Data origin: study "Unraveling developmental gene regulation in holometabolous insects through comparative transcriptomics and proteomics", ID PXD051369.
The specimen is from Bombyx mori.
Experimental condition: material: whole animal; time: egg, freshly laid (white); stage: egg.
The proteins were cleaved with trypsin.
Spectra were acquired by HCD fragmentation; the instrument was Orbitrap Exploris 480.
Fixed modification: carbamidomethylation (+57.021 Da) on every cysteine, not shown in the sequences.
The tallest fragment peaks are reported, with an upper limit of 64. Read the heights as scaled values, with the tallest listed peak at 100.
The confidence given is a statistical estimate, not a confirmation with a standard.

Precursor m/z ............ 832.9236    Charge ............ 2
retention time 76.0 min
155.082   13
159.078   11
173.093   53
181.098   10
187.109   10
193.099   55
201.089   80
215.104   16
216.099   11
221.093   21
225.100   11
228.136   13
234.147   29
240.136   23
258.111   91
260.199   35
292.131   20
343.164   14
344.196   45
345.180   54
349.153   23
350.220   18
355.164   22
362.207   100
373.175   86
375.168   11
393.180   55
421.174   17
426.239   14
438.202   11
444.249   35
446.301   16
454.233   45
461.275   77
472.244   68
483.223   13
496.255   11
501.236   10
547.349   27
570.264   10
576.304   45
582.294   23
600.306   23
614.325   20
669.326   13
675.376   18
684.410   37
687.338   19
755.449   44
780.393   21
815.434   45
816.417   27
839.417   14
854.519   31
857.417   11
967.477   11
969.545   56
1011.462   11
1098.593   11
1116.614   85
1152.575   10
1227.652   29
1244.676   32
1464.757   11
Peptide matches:
1. AEGYQFDVAHTSVLK (confidence 99%)
Error: +7.2 ppm | Bonds covered: 11 of 14 | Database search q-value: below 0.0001 | Source protein: Phosphoglycerate mutase (PGLYM, Q3S2I9)
Interpreted peaks:
mz,ion
258.11,b3
1116.61,y10
201.09,b2
969.55,y9
393.18,a4
173.09,a2
755.45,y7
684.41,y6
260.20,y2
1244.68,y11
854.52,y8
1227.65,y11-17
547.35,y5
349.15,int. GYQ
614.33,y11-17(2+)
421.17,b4
446.30,y4
1464.76,y13
1098.59,y10-18